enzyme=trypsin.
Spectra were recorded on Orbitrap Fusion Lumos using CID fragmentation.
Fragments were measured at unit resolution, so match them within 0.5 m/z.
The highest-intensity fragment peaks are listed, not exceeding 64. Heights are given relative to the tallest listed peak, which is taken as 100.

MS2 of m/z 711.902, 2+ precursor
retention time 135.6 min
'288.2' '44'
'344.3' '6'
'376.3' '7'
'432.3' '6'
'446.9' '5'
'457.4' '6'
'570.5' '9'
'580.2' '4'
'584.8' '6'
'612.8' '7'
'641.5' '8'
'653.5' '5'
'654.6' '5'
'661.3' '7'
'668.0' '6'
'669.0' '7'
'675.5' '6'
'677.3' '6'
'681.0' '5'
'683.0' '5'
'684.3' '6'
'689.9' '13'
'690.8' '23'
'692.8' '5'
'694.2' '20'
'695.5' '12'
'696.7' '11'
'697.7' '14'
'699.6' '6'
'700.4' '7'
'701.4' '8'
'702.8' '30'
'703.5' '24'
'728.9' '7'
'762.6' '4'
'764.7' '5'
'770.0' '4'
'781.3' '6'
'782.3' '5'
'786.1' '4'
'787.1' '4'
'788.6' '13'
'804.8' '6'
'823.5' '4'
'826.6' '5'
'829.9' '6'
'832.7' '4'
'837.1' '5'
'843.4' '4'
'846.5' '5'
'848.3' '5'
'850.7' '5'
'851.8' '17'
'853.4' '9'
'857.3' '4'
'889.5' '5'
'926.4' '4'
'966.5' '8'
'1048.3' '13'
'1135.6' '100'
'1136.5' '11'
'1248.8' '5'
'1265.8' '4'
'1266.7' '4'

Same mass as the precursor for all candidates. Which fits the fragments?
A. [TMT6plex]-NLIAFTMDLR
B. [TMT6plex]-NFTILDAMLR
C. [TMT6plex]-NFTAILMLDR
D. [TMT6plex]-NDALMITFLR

Select A ([TMT6plex]-NLIAFTMDLR). Matched fragment ions of the b and y series: 12 for A, 4 for B, 3 for C and 5 for D.

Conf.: 99%
Explained peaks:
y2 288.2
b1 344.3
b2 457.4
b3 570.5
b4 641.5
prec-18^2 702.8
b5 788.6
y7 853.4
b6 889.5
y8 966.5
b8 1135.6
b8 M+1 1136.5
b9 1248.8